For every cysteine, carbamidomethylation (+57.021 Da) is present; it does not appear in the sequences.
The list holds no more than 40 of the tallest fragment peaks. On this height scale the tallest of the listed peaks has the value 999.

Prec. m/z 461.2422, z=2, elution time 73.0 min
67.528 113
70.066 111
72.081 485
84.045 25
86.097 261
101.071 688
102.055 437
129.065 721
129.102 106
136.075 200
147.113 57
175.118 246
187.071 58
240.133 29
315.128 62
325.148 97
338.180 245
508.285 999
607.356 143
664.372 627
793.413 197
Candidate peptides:
1. GAEGVGLYR (confidence 99%)
Theoretical neutral mass: 920.4716 Da
Organism: Pseudomonas putida
Neutral mass: 920.470 Da
Peaks accounted for:
67.528 113 ?
70.066 111 ?
72.081 485 imm. V
84.045 25 imm. E-H2O
86.097 261 imm. L/I
101.071 688 a2
102.055 437 imm. E
129.065 721 b2
129.102 106 ?
136.075 200 imm. Y
147.113 57 ?
175.118 246 y1
187.071 58 internal EG
240.133 29 ?
315.128 62 b4
325.148 97 ?
338.180 245 y2
508.285 999 y4
607.356 143 y5
664.372 627 y6
793.413 197 y7

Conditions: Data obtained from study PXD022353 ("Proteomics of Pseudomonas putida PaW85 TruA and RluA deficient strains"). Organism(s): Pseudomonas putida KT2440. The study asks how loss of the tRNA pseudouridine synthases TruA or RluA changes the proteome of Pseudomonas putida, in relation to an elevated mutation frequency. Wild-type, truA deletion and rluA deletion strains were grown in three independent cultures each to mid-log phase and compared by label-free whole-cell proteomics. Experimental condition: strain: PaW85 (KT2440 isogenic); material: whole cells; genotype: rluA deletion; medium: M9 glucose + casamino acids; time: mid-log phase. The protease here was trypsin. Mass spectrometer used: LTQ Orbitrap XL.